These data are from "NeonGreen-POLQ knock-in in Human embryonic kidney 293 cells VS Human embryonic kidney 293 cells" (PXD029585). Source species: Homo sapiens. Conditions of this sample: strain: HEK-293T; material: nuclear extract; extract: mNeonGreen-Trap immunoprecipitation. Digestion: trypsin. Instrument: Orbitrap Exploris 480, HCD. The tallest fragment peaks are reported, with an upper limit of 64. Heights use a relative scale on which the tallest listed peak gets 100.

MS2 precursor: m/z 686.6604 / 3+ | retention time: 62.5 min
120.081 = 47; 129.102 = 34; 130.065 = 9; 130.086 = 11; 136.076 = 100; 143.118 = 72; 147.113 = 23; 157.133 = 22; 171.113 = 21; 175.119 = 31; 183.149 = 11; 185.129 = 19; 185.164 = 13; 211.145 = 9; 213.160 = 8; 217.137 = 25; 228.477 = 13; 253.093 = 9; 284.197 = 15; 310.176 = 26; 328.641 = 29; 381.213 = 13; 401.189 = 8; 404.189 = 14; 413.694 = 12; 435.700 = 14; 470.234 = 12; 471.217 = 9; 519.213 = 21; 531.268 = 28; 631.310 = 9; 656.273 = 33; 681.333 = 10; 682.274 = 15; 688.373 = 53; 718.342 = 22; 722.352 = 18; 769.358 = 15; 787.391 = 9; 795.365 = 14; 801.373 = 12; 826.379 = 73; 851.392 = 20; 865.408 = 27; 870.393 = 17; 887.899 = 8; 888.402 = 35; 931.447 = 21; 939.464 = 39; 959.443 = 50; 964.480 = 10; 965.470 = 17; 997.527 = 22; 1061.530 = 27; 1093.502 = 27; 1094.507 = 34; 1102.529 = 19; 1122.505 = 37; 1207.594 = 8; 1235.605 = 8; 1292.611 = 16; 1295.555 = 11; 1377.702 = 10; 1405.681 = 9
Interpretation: GLIVQDHSDPMFSSYAYK
Confidence: 99%
Mass error: +1.4 ppm
Bond coverage: 10 of 17
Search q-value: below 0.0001
Source protein: Histone-lysine N-methyltransferase NSD3 (NSD3, Q9BZ95)
Protein positions: 871-888
Species: Homo sapiens
Neutral mass: 2056.959 Da
Order not shown by the fragments: G1-L2, V4-H7, S8-D9, P10-M11, S14-Y15
Matched peaks:
120.081 = 47 <immonium F>; 129.102 = 34 <y1-H2O>; 130.065 = 9 <?>; 130.086 = 11 <y1-NH3>; 136.076 = 100 <immonium Y>; 143.118 = 72 <a2>; 147.113 = 23 <y1>; 157.133 = 22 <?>; 171.113 = 21 <b2>; 175.119 = 31 <?>; 183.149 = 11 <?>; 185.129 = 19 <?>; 185.164 = 13 <?>; 211.145 = 9 <?>; 213.160 = 8 <?>; 217.137 = 25 <?>; 228.477 = 13 <?>; 253.093 = 9 <?>; 284.197 = 15 <b3>; 310.176 = 26 <y2>; 328.641 = 29 <?>; 381.213 = 13 <y3>; 401.189 = 8 <?>; 404.189 = 14 <?>; 413.694 = 12 <?>; 435.700 = 14 <?>; 470.234 = 12 <?>; 471.217 = 9 <?>; 519.213 = 21 <?>; 531.268 = 28 <?>; 631.310 = 9 <y5>; 656.273 = 33 <?>; 681.333 = 10 <?>; 682.274 = 15 <?>; 688.373 = 53 <?>; 718.342 = 22 <y6>; 722.352 = 18 <?>; 769.358 = 15 <?>; 787.391 = 9 <?>; 795.365 = 14 <?>; 801.373 = 12 <?>; 826.379 = 73 <?>; 851.392 = 20 <?>; 865.408 = 27 <y7>; 870.393 = 17 <?>; 887.899 = 8 <y15²⁺>; 888.402 = 35 <?>; 931.447 = 21 <?>; 939.464 = 39 <?>; 959.443 = 50 <?>; 964.480 = 10 <?>; 965.470 = 17 <b9>; 997.527 = 22 <?>; 1061.530 = 27 <?>; 1093.502 = 27 <y9>; 1094.507 = 34 <y9 isotope>; 1102.529 = 19 <?>; 1122.505 = 37 <?>; 1207.594 = 8 <?>; 1235.605 = 8 <?>; 1292.611 = 16 <?>; 1295.555 = 11 <y11>; 1377.702 = 10 <?>; 1405.681 = 9 <?>